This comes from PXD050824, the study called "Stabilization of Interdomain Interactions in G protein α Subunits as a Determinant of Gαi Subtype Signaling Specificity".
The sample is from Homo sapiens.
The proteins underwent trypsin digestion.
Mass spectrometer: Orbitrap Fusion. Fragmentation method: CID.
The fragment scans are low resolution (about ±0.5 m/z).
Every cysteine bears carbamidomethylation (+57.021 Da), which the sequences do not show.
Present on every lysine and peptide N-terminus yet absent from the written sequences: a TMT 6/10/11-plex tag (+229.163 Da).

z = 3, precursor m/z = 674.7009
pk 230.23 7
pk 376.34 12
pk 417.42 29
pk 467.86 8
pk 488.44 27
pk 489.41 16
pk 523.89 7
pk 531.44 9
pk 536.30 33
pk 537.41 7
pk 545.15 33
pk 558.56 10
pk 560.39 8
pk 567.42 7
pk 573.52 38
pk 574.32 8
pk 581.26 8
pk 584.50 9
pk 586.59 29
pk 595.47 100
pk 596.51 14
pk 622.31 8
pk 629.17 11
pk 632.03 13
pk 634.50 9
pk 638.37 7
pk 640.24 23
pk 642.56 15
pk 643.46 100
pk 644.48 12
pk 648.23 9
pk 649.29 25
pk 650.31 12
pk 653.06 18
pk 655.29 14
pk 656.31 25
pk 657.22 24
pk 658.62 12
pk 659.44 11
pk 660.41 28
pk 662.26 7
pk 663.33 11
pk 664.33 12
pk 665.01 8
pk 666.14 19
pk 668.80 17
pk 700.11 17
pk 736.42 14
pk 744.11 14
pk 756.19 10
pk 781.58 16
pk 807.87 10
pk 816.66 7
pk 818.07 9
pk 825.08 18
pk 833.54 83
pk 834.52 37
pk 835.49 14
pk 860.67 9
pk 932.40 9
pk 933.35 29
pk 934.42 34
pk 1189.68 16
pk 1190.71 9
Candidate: RSPACSSLTPSLCK
Assignment confidence: 0.99
Also possible: none found
Modifications: only the fixed ones | Elemental formula: C79[13C]8H150N22[15N]2O26S2 | Mass error: +0.3 ppm | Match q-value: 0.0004 | Protein's organism: Homo sapiens
Ion assignments:
* 376.34 = y1
* 417.42 = y5 2+
* 467.86 = y6 2+
* 488.44 = b7 2+
* 536.30 = y2
* 537.41 = y2 isotope
* 545.15 = b8 2+
* 595.47 = b9 2+
* 649.29 = y3
* 650.31 = y3 isotope
* 668.80 = precursor-H2O 3+
* 736.42 = y4
* 744.11 = b12 2+
* 833.54 = y5
* 834.52 = y5 isotope
* 934.42 = y6
* 1189.68 = b9
* 1190.71 = b9 isotope